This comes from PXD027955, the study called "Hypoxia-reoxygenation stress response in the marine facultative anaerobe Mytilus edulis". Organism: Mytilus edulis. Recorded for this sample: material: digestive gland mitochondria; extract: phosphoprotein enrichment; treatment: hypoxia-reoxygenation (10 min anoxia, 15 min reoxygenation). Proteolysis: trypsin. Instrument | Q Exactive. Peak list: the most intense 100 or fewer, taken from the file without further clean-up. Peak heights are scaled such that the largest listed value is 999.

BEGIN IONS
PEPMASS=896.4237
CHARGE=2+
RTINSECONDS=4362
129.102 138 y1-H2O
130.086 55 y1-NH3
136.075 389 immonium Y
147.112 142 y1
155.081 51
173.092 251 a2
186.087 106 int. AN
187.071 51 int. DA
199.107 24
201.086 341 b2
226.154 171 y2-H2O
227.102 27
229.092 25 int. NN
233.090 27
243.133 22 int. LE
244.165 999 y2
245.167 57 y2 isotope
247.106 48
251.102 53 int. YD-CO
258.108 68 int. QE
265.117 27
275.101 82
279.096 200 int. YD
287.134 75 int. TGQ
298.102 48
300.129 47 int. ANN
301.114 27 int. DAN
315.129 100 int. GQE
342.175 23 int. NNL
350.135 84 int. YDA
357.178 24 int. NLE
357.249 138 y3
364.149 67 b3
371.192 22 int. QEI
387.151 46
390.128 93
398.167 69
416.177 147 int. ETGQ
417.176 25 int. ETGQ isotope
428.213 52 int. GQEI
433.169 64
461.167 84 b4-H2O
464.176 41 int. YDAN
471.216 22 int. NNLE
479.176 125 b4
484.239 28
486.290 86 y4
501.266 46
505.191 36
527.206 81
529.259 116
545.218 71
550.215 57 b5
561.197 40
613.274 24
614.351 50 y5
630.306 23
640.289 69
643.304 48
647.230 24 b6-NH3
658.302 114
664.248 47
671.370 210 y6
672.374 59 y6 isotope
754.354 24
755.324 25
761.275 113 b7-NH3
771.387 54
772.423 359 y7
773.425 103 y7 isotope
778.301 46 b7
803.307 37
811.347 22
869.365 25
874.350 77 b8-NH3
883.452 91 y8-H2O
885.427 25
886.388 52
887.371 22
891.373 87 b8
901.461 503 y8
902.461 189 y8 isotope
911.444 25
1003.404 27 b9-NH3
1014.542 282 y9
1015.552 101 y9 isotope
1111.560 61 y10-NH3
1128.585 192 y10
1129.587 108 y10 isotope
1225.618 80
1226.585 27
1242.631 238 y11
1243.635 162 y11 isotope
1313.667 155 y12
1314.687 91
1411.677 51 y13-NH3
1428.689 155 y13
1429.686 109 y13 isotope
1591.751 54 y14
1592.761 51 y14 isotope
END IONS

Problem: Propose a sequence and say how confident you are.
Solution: AEYDANNLETGQEIPK
Est. probability: 99%

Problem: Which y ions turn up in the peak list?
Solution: y1, y2, y3, y4, y5, y6, y7, y8, y9, y10, y11, y12, y13 and y14.

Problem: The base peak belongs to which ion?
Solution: m/z 244.165, ion y2, the last 2 residues (PK), charge 1+.

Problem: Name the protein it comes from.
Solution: DUOX (MEDL_49121, A0A8S3TS27), residues 848 to 863.

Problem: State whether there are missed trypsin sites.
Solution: No site was missed.